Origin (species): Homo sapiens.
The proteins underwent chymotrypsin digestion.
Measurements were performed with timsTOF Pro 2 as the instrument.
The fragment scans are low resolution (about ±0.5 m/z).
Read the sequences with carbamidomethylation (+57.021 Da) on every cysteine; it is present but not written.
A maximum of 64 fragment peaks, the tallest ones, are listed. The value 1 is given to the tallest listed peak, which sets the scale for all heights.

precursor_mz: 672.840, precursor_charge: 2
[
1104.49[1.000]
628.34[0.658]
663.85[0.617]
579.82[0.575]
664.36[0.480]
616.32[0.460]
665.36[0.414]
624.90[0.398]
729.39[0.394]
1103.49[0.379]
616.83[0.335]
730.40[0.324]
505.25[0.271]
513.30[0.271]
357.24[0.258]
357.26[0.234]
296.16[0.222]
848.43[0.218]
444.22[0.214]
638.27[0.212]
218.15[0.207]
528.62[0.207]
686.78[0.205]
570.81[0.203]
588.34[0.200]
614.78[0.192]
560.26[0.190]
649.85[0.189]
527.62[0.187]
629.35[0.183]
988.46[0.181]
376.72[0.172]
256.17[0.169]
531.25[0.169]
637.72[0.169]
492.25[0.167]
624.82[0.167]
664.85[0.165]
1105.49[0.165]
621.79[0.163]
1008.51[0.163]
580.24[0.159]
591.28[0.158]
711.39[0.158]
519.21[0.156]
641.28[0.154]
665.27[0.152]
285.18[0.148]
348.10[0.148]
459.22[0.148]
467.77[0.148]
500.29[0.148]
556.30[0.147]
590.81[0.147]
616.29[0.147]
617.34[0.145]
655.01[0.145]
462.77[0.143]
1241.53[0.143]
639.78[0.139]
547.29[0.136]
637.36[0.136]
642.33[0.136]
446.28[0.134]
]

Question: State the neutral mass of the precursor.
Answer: 1343.665 Da, the result of (m/z minus 1.00728) times 2.

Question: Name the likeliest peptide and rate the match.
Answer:
- LKDCVGPEVEKA	firm

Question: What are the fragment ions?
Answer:
y2	218.15
y4	446.28
y7	729.39
y9	988.46
y10	1103.49
b3	357.24
b5	616.32
b11^2	628.34
y7-18	711.39
b4-17	500.29
a5	588.34
parent-18^2	663.85

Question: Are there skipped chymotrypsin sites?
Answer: The count is 1, after L1.

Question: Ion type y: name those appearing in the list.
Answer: y2, y4, y7, y9 and y10.

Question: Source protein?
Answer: Phosphoglycerate kinase 1 (PGK1, P00558), residues 96 to 107.

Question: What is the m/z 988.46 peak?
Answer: It is y9 at m/z 988.46: the last 9 residues (CVGPEVEKA), charge 1+.